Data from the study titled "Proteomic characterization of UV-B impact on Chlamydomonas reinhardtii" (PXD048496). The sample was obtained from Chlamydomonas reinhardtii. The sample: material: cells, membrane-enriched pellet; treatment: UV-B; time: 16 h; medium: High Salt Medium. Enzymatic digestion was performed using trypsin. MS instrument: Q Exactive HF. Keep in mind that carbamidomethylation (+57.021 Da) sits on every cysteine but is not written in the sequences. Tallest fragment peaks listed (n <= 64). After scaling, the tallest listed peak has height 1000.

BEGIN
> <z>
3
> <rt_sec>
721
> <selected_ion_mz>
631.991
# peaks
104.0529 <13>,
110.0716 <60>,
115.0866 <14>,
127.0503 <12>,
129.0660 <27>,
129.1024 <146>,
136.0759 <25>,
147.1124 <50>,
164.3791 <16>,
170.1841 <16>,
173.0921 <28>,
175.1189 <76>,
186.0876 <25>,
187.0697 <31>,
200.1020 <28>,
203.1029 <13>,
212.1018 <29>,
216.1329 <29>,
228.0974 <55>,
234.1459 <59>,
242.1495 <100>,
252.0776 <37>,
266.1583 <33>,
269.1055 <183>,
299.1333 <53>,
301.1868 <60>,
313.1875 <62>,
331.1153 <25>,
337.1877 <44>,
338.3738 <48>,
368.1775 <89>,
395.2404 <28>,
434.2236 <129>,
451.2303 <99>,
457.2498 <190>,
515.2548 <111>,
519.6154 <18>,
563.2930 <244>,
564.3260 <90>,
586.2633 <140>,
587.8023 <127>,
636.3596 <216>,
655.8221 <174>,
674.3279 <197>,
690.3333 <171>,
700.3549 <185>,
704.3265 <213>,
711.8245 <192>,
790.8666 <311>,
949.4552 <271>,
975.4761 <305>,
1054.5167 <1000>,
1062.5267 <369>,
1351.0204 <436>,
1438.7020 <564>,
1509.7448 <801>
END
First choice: MHVAQHKLETGDLAESK
Confidence in the match: 0.99
Modified residues: none; Formula: C80H132N24O27S; Theoretical neutral mass: 1892.9414 Da; Intensity explained: 43%; Protein: Uncharacterized protein (CHLRE_17g734516v5, A8IW48); Species: Chlamydomonas reinhardtii
Ion assignments:
147.1124,y(1) +K
234.1459,y(2) +S
434.2236,y(4) +AE
949.4552,y(9)
1062.5267,y(10) +L
269.1055,b(2) +MH
368.1775,b(3) +V
704.3265,b(6) +AQH
674.3279,b(12)++
129.1024,y(1)-H2O
216.1329,y(2)-H2O
173.0921,y(3)-H2O++
655.8221,y(12)-NH3++
1438.7020,y(13)-NH3
1509.7448,y(14)-NH3
200.1020,internal-AQ
266.1583,internal-HK
104.0529,M immonium
110.0716,H immonium